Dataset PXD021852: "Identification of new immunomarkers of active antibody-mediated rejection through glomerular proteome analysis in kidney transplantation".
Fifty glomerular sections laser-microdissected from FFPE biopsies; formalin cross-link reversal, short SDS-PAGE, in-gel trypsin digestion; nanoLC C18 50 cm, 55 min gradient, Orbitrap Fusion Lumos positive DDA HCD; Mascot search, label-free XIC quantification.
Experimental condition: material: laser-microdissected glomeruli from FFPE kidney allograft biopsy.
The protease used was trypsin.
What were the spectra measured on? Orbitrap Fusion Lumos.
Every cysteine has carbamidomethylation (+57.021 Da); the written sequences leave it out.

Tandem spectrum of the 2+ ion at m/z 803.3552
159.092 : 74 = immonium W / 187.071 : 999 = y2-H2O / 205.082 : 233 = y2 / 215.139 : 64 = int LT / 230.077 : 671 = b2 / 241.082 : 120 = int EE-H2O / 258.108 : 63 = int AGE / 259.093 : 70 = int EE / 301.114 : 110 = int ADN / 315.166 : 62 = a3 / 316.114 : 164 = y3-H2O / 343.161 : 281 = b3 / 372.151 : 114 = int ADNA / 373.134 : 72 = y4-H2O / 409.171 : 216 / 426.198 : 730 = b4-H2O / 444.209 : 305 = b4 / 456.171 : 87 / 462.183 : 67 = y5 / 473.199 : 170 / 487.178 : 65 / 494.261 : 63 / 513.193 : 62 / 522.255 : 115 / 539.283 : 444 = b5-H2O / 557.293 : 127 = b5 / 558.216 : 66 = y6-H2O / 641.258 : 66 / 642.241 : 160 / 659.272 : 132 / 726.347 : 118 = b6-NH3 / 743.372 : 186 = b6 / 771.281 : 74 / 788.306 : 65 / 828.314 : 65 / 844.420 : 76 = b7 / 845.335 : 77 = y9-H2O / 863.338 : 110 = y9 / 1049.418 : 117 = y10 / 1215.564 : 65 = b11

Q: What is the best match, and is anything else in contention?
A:
1. DNLTLWTADNAGEEG, probability 99%

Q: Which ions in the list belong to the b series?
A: b2, b3, b4, b5, b6, b7 and b11.